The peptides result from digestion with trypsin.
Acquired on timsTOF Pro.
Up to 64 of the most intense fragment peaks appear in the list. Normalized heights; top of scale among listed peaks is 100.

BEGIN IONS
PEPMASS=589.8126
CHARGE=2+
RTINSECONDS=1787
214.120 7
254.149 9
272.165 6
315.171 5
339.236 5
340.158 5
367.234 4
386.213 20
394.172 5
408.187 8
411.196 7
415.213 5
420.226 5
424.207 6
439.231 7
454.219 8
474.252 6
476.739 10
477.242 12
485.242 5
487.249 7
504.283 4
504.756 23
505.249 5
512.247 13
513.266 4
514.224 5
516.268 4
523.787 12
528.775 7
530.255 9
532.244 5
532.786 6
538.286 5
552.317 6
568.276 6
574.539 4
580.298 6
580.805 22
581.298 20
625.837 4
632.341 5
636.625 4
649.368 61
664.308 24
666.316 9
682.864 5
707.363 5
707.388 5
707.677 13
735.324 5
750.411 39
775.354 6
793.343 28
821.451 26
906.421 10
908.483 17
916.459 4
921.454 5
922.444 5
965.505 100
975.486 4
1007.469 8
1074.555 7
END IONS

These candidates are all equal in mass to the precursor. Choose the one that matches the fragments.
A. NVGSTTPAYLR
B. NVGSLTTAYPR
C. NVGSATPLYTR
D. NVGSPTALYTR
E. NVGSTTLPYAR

Answer: C

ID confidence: 99%
Labelled peaks:
m/z 214.12: b2
m/z 340.16: b4-H2O
m/z 411.20: b5-H2O
m/z 439.23: y3
m/z 474.25: y9-H2O^2+
m/z 512.25: b6-H2O
m/z 523.79: y10-H2O^2+
m/z 530.26: b6
m/z 532.79: y10^2+
m/z 552.32: y4
m/z 580.81: prec-H2O^2+
m/z 581.30: prec-NH3^2+
m/z 632.34: y5-NH3
m/z 649.37: y5
m/z 750.41: y6
m/z 821.45: y7
m/z 908.48: y8
m/z 965.51: y9